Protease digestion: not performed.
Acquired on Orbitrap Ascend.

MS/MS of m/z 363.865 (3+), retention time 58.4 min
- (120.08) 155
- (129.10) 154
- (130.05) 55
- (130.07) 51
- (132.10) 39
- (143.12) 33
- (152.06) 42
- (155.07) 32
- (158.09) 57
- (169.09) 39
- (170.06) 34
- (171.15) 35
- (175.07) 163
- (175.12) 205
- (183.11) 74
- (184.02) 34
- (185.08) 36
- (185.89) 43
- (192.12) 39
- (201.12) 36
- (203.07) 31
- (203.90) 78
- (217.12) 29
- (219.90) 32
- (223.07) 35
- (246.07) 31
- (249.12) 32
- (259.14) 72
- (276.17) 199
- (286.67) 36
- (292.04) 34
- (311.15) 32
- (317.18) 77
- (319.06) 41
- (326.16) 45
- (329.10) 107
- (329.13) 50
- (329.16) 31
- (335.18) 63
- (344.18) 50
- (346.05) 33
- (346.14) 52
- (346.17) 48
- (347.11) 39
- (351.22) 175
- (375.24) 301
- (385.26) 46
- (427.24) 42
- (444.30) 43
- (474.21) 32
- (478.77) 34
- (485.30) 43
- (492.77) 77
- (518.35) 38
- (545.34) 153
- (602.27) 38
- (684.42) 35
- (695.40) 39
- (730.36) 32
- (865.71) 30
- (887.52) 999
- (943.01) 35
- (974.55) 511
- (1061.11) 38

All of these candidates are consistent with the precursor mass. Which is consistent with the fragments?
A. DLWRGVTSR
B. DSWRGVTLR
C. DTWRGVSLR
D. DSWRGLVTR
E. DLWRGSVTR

D

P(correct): 0.99
What each peak is:
y7 887.52
y8 974.55
y3 375.24
y1 175.12
y2 276.17
y6 2+ 351.22
a2 175.07
y5 545.34
int. VT-H2O 183.11
y2-NH3 259.14
y1-NH3 158.09
b5 602.27
int. VT 201.12
y6-NH3 684.42
y8-H2O 2+ 478.77
b2 203.07